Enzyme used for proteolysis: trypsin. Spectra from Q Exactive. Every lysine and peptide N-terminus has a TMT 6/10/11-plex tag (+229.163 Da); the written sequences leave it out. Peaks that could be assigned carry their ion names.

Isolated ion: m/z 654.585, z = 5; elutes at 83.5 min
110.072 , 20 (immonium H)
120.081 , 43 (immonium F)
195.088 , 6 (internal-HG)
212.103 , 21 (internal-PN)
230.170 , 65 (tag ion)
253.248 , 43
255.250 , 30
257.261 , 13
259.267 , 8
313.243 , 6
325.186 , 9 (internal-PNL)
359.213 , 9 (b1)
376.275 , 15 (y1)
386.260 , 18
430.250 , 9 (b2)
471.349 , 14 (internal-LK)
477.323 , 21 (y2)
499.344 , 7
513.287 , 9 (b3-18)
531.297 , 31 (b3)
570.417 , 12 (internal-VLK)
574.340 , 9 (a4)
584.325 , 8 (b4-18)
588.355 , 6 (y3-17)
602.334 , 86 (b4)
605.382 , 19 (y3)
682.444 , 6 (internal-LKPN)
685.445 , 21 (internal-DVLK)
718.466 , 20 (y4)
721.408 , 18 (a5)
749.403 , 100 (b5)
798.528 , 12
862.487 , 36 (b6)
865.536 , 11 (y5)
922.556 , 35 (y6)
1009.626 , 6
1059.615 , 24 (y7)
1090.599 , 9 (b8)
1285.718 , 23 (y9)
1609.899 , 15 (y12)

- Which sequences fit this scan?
  EATAFLLDVLKPNLPEHGFLQTK (99%)

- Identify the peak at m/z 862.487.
  The ion b6 accounts for m/z 862.487: the first 6 residues (EATAFL), charge 1+.

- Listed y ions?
  y1, y2, y3, y4, y5, y6, y7, y9 and y12.

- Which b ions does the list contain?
  b1, b2, b3, b4, b5, b6 and b8.

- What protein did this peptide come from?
  Clathrin heavy chain (KIW84_021066, A0A9D4Y8V1, Pisum sativum), residues 574 to 596 (not unique: other genes encoding it, 1).